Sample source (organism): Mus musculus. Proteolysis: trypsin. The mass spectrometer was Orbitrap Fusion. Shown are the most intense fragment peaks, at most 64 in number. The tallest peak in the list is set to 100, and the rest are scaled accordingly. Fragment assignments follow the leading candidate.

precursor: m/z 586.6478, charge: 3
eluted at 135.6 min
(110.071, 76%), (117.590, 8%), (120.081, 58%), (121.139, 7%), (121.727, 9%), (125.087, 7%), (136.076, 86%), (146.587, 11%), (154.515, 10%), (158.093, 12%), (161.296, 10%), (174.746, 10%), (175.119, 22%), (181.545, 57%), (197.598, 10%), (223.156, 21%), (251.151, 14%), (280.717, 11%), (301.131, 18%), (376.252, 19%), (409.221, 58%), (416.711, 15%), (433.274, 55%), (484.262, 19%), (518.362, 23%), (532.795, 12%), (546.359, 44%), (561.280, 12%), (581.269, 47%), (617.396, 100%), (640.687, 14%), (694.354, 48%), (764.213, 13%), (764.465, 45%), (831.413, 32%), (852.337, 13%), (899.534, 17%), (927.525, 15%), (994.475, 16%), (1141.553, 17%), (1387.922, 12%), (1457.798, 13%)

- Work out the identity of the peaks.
  110.071 [immonium H], 120.081 [immonium F], 136.076 [immonium Y], 158.093 [y1-17], 175.119 [y1], 223.156 [int. HL-28], 251.151 [int. HL], 301.131 [int. YH], 376.252 [b1], 409.221 [y3], 433.274 [b2], 518.362 [a3], 532.795 [b7^2], 546.359 [b3], 561.280 [int. FYHL], 581.269 [y5], 617.396 [b4], 694.354 [y6], 764.465 [b5], 831.413 [y7], 899.534 [a6], 927.525 [b6], 994.475 [y8], 1141.553 [y9]

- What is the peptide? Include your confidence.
  #1 (+304.21)-AGIAFYHLGDYAR (prob. 99%)

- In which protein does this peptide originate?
  Tetratricopeptide repeat protein 9B (Ttc9b, Q9D6E4), residues 175 to 187.

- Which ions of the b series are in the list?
  b1, b2, b3, b4, b5, b6 and b7.

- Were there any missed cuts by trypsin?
  No, none.

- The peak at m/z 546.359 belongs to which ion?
  m/z 546.359: b3, the first 3 residues (AGI), charge 1+.